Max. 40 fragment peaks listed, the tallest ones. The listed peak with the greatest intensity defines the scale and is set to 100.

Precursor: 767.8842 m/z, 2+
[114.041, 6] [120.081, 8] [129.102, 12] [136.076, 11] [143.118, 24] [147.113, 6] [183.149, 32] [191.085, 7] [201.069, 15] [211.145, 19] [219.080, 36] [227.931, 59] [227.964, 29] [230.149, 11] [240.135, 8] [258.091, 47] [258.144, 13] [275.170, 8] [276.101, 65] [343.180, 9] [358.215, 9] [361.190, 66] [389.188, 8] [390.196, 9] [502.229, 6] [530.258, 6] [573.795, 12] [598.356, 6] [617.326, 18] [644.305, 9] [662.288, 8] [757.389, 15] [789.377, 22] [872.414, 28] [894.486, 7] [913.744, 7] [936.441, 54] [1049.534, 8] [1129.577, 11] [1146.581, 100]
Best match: MSGIPIFGDNLDQK 99%
Modifications: none | Chemical formula: C67H107N17O22S | Calculated mass: 1533.7497 Da | Precursor error: +2.7 ppm | Backbone bonds with an ion: 10 of 13 | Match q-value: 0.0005 | Cleavage: one end was not made by the enzyme | Order not fixed by the main ion series: M1-S2, G8-D9, N10-L11
Fragment ions: {"F immonium": 120.081, "y1-H2O": 129.102, "y1": 147.113, "int IP-CO": 183.149, "a2": 191.085, "b2-H2O": 201.069, "int IP": 211.145, "b2": 219.080, "b3-H2O": 258.091, "y2-NH3": 258.144, "y2": 275.170, "b3": 276.101, "int PIF": 358.215, "a4": 361.190, "b4": 389.188, "y3": 390.196, "int PIFGD": 530.258, "y10 2+": 573.795, "y5": 617.326, "int PIFGDN": 644.305, "y7": 789.377, "y8": 936.441, "y9": 1049.534, "y10": 1146.581}

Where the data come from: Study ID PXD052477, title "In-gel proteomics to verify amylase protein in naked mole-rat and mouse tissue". Organisms in this study: Mus musculus and Heterocephalus glaber. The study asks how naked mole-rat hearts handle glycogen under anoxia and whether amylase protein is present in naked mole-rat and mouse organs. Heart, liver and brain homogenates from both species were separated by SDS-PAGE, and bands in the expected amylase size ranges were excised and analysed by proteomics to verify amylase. Sample details: extract: in-gel tryptic digest. Cleavage enzyme: trypsin. Fragmentation was carried out by HCD, with Orbitrap Exploris 480 as the instrument.